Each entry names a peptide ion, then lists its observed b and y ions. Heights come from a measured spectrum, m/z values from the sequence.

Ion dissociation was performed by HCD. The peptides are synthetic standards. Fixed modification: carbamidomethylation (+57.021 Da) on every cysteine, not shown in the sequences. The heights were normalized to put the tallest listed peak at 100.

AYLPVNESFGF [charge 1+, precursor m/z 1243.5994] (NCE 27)
223.108 1 y2+
235.108 12 b2+
348.192 9 b3+
370.176 4 y3+
445.245 6 b4+
457.208 3 y4+
544.313 6 b5+
586.251 2 y5+
658.356 5 b6+
700.294 12 y6+
787.398 20 b7+
874.430 6 b8+
896.415 100 y8+
1009.499 21 y9+
1021.499 5 b9+
1078.520 3 b10+

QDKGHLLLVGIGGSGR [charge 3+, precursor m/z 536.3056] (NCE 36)
175.119 7 y1+
232.140 2 y2+
244.093 2 b2+
273.653 2 y6++
283.638 2 b5++
319.172 2 y3+
340.180 10 b6++
376.194 9 y4+
396.722 12 b7++
433.215 61 y5+
453.264 4 b8++
546.299 17 y6+
566.268 9 b5+
603.321 100 y7+
679.352 8 b6+
702.389 49 y8+
792.436 7 b7+
815.473 26 y9+
905.520 3 b8+
928.557 7 y10+

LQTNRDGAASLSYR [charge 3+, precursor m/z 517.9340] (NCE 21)
242.150 20 b2+
313.169 2 y5++
338.182 1 y2+
348.687 2 y6++
425.214 11 y3+
428.717 6 b8++
464.236 7 b9++
507.752 5 b10++
538.298 7 y4+
564.294 1 b11++
605.302 6 y11++
625.330 16 y5+
655.826 100 y12++
696.367 7 y6+
719.855 12 y13++
856.427 4 b8+
927.464 2 b9+

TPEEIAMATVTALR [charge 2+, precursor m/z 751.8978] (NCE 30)
175.119 35 y1+
199.108 52 b2+
288.203 6 y2+
328.150 37 b3+
359.240 7 y3+
457.193 93 b4+
460.288 12 y4+
559.356 12 y5+
570.277 29 b5+
641.314 17 b6+
660.404 37 y6+
731.441 53 y7+
862.482 54 y8+
933.519 100 y9+
1046.603 21 y10+
1175.645 13 y11+
1304.688 6 y12+

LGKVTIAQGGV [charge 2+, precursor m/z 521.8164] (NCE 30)
118.086 83 y1+
175.108 100 y2+
232.129 81 y3+
299.208 29 b3+
360.188 58 y4+
398.276 35 b4+
406.255 23 b8++
431.225 41 y5+
434.766 23 b9++
465.274 81 y10++
499.324 51 b5+
612.408 63 b6+
683.445 70 b7+
811.504 64 b8+
868.525 45 b9+
925.547 37 b10+
929.541 45 y10+

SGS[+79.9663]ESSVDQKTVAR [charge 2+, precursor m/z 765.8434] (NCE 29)
145.061 5 b2+
175.119 24 y1+
246.156 26 y2+
312.059 6 b3+
345.224 15 y3+
446.272 52 y4+
502.280 14 y9++
545.796 60 y10++
574.367 20 y5+
610.318 81 y11++
693.817 24 y12++
702.426 88 y6+
817.453 100 y7+
829.261 14 b8+
916.521 41 y8+
1003.553 65 y9+
1090.585 58 y10+
1219.628 14 y11+
1285.531 7 b12+

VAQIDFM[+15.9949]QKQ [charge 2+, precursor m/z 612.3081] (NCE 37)
147.076 50 y1+
171.113 94 b2+
275.171 73 y2+
299.171 100 b3+
349.171 3 y5++
403.230 31 y3+
550.265 33 y4+
697.334 46 y5+
812.361 67 y6+
925.445 43 y7+
1053.503 8 y8+
1124.541 11 y9+

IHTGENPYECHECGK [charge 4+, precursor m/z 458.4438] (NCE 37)
147.113 24 y1+
204.134 21 y2+
251.150 100 b2+
269.635 6 b5++
315.637 15 y5++
352.198 15 b3+
364.165 35 y3+
393.823 10 y9+++
395.652 21 y6++
409.219 14 b4+
460.173 8 y7++
493.208 34 y4+
538.262 30 b5+
541.705 33 y8++
590.232 23 y9++
630.266 31 y5+
652.305 15 b6+
790.297 29 y6+
919.340 28 y7+
1082.403 17 y8+

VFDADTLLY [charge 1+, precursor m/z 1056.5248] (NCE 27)
247.144 18 b2+
295.165 15 y2+
362.171 36 b3+
408.249 4 y3+
433.208 17 b4+
548.235 43 b5+
649.283 78 b6+
762.367 100 b7+
875.451 39 b8+

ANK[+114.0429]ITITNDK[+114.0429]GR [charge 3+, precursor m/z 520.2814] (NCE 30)
175.119 10 y1+
186.087 10 b2+
232.140 23 y2+
295.156 5 y4++
321.682 8 b5++
352.178 9 y5++
402.702 25 y6++
428.225 20 b3+
428.748 5 b7++
459.244 7 y7++
474.278 31 y3+
509.767 7 y8++
541.309 20 b4+
566.309 7 y9++
589.305 46 y4+
642.357 46 b5+
687.378 12 y10++
703.348 85 y5+
755.441 19 b6+
804.396 100 y6+
917.480 14 y7+
1018.528 19 y8+
1131.612 4 y9+